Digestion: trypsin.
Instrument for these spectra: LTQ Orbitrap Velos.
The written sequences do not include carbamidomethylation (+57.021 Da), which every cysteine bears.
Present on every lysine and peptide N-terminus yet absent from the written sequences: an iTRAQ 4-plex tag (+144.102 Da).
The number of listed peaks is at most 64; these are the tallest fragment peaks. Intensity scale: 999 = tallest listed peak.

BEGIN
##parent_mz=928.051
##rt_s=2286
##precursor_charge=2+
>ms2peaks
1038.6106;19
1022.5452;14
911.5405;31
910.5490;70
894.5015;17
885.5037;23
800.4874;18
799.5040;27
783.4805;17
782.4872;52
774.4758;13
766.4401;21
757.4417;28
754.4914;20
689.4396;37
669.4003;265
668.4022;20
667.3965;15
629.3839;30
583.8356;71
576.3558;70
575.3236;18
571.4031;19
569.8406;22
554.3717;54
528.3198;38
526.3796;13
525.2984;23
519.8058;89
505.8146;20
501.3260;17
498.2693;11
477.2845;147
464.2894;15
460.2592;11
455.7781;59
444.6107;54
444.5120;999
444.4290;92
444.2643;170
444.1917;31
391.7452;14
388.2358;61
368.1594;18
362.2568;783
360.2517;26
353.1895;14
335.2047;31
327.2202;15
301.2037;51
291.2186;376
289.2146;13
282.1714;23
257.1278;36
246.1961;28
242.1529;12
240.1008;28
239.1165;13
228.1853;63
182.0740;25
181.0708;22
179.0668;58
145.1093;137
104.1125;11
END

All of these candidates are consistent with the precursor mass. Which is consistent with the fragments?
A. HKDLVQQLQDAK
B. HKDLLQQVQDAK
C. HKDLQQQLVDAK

Answer C: HKDLQQQLVDAK.

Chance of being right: 99%
Fragment ions:
291.2186 → y1
362.2568 → y2
477.2845 → y3
576.3558 → y4
689.4396 → y5
282.1714 → b1
554.3717 → b2
669.4003 → b3
782.4872 → b4
910.5490 → b5
1038.6106 → b6
519.8058 → b6(2+)
583.8356 → b7(2+)
460.2592 → y3-NH3
575.3236 → b7-NH3(2+)
526.3796 → a2
754.4914 → a4
242.1529 → LQ internal
257.1278 → QQ internal
388.2358 → KD internal
498.2693 → LQQQ internal
501.3260 → KDL internal
629.3839 → KDLQ internal
145.1093 → cleaved tag
783.4805 → b4 M+1
911.5405 → b5 M+1